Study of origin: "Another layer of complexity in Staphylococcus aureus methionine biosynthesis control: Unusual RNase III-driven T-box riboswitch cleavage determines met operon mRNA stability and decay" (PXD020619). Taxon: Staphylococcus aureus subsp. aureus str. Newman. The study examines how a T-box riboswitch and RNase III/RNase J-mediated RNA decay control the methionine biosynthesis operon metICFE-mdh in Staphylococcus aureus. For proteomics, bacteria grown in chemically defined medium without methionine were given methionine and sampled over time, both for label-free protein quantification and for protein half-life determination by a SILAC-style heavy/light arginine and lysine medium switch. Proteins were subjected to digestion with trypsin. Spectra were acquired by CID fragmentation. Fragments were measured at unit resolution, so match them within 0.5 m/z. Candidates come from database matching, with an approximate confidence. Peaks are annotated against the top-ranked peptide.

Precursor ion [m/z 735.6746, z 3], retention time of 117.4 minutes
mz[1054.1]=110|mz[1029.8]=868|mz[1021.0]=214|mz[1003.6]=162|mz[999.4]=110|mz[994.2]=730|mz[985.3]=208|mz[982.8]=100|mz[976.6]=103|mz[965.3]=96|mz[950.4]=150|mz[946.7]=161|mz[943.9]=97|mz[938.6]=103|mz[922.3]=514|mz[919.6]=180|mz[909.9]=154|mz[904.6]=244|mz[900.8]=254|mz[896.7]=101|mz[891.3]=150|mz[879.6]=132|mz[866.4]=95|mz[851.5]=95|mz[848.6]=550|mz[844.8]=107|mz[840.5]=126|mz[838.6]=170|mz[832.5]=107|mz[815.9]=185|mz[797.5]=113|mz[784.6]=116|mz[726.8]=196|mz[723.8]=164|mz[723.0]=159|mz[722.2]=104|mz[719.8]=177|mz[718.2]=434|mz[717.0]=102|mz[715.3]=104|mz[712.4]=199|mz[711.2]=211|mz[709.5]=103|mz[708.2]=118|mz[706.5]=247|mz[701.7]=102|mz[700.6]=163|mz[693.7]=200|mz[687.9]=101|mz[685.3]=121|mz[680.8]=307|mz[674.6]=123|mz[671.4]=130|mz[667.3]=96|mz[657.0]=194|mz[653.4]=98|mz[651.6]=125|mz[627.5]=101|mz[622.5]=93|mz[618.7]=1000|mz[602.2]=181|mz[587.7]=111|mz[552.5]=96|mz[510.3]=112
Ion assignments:
* 510.3 = y5
* 904.6 = y8 +K[Label:13C(6)15N(2)]EE
* 1003.6 = y9 +V
* 667.3 = b5
* 848.6 = b13(2+)
* 922.3 = b14(2+) +F
* 994.2 = b16(2+) +GS
* 1029.8 = b17(2+) +A
Likeliest peptide: R[Label:13C(6)15N(4)]LEEEGYEWVK[Label:13C(6)15N(2)]EEFGSAE
ID confidence: 0.99
Precursor error: -0.4 ppm; Explained intensity: 26%; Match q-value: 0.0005; Source protein: FeS assembly ATPase SufC (sufC, A0A0H3K7Q2); Position in protein: 236-253; Organism: Staphylococcus aureus; Observed mass: 2204.002 Da; Order taken from the database: R1-E5, G6-W9, K11-E13, G15-S16